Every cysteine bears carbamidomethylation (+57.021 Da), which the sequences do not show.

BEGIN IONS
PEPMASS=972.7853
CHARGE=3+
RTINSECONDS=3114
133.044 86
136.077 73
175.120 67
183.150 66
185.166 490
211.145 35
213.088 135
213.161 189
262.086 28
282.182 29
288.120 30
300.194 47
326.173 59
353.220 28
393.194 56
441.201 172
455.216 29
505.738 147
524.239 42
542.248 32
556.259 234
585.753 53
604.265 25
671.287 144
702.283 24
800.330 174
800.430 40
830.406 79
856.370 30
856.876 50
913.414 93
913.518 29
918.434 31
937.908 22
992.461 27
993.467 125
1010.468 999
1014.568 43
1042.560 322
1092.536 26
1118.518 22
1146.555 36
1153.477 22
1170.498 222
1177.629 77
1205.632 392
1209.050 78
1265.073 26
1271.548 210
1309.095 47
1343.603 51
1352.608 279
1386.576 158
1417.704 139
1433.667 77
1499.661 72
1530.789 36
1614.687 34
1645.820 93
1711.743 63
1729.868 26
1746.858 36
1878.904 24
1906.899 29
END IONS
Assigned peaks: 175.120 y1, 393.194 y3, 556.259 y4, 671.287 y5, 800.330 y6, 913.414 y7, 1010.468 y8, 505.738 y8^2, 1170.498 y9, 585.753 y9^2, 1271.548 y10, 1386.576 y11, 1499.661 y12, 1614.687 y13, 1711.743 y14, 856.370 y14^2, 937.908 y15^2, 1209.050 y20^2, 1309.095 y22^2, 1352.608 y23^2, 213.161 b2, 300.194 b3, 800.430 b8, 913.518 b9, 1042.560 b10, 1205.632 b11, 1417.704 b13, 1530.789 b14, 1645.820 b15, 1746.858 b16, 1906.899 b17, 992.461 y8-H2O, 1153.477 y9-NH3, 1343.603 y23-H2O^2, 282.182 b3-H2O, 353.220 b4-H2O, 993.467 b18-H2O^2, 185.166 a2, 1014.568 a10, 1177.629 a11, 1878.904 a17, 183.150 internal-PL-CO, 211.145 internal-PL, 213.088 internal-PD, 262.086 internal-TC, 288.120 internal-SAE, 326.173 internal-PDL, 441.201 internal-PDLD, 455.216 internal-PLED, 542.248 internal-PDLDT, 702.283 internal-PDLDTC, 133.044 Imm-C(cam), 136.077 Imm-Y, 856.876 y14^2+i
Shortlist:
1) LVSAEGSRLEYPDLDTCPLEDYSMR - 0.99
Molecular formula: C124H194N32O45S2; Explained intensity: 94%; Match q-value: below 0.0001; From protein: (E3-independent) E2 ubiquitin-conjugating enzyme (LOC113508721, A0A7E5X590); Order not fixed by the main ion series: L1-V2, A4-E5, G6-R8, S23-M24

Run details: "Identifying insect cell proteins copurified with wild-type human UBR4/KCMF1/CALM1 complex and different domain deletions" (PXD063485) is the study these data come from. The sample material stems from Trichoplusia ni. Sample conditions: strain: High Five cells; material: purified recombinant human UBR4/KCMF1/CALM1 complex with copurified insect proteins; extract: HisTrap affinity and size-exclusion purification. Cleavage enzyme: trypsin. Spectra were recorded on Orbitrap Exploris 480 using HCD fragmentation.